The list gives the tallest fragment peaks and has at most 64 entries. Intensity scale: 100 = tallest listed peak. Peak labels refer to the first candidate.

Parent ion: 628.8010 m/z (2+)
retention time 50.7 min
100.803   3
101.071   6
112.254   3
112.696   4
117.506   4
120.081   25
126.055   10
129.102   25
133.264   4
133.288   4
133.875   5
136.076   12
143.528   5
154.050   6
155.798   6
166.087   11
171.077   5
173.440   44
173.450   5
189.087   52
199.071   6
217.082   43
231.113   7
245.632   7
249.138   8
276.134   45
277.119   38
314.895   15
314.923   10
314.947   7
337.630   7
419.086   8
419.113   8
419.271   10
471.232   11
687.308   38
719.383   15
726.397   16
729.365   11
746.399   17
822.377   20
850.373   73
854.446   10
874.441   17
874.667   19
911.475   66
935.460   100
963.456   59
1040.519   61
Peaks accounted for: y_1 (166.087); y_5 (726.397); y_6 (854.446); y_7 (911.475); y_8 (1040.519); b_2 (217.082); b_6 (687.308); b_7 (850.373); b_8 (963.456); y_2-18 (276.134); y_2-17 (277.119); b_2-18 (199.071); a_2 (189.087); a_7 (822.377); a_8 (935.460); int. EGQR (471.232); immonium Q (101.071); immonium F (120.081); immonium Y (136.076)
Rank 1: SEEGQRYIQF
Estimated confidence: confident
PTMs: none
Molecular formula: C55H81N15O19
Monoisotopic mass: 1255.5833 Da
Explained intensity: 70%
Protein match: UBX domain-containing protein 7 (UBXN7, O94888)
Position in protein: 210-219
Taxon: Homo sapiens
Neutral mass: 1255.587 Da
Residues whose order the peaks leave open: S1-E2

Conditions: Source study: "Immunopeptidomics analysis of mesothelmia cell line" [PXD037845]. Sample origin: Homo sapiens. The analysis was done without digesting the sample with a protease. Instrument = Orbitrap Fusion.